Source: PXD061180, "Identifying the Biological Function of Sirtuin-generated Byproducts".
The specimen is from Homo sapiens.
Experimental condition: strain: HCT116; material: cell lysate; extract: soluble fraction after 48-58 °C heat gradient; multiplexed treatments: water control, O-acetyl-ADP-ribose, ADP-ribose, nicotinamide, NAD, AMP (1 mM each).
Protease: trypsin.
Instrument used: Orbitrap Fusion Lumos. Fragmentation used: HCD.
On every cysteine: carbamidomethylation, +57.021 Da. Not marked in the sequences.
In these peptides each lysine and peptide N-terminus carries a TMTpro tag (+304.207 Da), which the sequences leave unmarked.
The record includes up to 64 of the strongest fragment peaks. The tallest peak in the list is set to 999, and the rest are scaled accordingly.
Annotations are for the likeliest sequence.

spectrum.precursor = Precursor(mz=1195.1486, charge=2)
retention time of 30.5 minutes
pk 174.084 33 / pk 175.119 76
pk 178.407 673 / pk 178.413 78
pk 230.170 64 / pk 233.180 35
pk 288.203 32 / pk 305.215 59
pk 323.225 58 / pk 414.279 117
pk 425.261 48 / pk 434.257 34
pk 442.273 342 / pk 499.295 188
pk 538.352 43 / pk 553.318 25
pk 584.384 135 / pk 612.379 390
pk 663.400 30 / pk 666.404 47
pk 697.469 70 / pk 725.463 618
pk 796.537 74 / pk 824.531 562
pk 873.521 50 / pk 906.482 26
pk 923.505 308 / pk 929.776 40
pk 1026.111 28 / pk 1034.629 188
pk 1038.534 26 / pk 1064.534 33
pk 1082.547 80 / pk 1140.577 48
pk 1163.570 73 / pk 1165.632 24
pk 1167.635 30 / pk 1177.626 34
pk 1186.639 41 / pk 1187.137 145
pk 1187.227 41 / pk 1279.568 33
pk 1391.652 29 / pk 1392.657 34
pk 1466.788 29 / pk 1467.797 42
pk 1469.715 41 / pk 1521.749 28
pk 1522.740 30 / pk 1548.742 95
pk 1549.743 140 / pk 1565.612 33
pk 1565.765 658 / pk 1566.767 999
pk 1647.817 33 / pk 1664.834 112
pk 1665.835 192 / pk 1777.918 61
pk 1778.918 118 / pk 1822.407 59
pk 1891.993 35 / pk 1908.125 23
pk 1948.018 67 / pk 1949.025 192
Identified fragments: 175.119 y1 | 288.203 y2 | 305.215 cleaved tag | 414.279 a1 | 425.261 y3 | 442.273 b1 | 499.295 b2 | 553.318 y4 | 584.384 a3 | 612.379 b3 | 666.404 y5 | 697.469 a4 | 725.463 b4 | 796.537 a5 | 824.531 b5 | 906.482 y7-NH3 | 923.505 y7 | 1038.534 y8 | 1186.639 p-NH3++ | 1466.788 b11 | 1467.797 b11 13C | 1548.742 y13-NH3 | 1549.743 y13-NH3 13C | 1565.765 y13 | 1566.767 y13 13C | 1647.817 y14-NH3 | 1664.834 y14 | 1665.835 y14 13C | 1777.918 y15 | 1778.918 y15 13C | 1948.018 y17
Candidates: {"HGLLVPNNTTDQELQHIR": "firm"}
Molecular formula: C97[13C]7H170N30[15N]2O32
Theoretical neutral mass: 2388.2834 Da
Explained intensity: 71%
Bond coverage: 12 of 17
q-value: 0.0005
Observed mass: 2388.283 Da
Order not shown by the fragments: P6-T10, Q12-E13